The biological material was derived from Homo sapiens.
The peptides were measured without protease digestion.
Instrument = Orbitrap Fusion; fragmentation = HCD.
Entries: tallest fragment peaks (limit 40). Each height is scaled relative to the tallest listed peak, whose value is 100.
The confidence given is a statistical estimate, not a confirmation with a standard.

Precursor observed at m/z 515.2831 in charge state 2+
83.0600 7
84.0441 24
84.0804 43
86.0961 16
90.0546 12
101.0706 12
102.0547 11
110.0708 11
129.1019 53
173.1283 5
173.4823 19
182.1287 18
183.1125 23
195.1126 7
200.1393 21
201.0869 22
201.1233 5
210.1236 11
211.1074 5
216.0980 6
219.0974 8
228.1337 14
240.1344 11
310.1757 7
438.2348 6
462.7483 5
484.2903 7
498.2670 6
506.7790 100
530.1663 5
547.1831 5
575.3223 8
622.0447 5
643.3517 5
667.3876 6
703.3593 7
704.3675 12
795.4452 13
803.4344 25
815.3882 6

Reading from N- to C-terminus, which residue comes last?
Alanine (A)

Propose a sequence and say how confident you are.
QVVEKVQEA (0.98)

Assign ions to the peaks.
84.0441 imm(E-H2O), 84.0804 imm(K-NH3), 90.0546 y1, 101.0706 a1, 102.0547 imm(E), 200.1393 a2, 201.0869 y2-H2O, 210.1236 b2-H2O, 211.1074 b2-NH3, 219.0974 y2, 228.1337 b2, 310.1757 b3-NH3, 438.2348 b4-H2O, 506.7790 precursor-NH3++, 703.3593 y6

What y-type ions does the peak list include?
y1, y2 and y6.

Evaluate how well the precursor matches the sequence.
Since the calculated m/z is 515.2824, the error works out to +1.4 ppm.

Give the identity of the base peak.
Identity of m/z 506.7790: precursor-NH3++ - the whole peptide after loss of ammonia.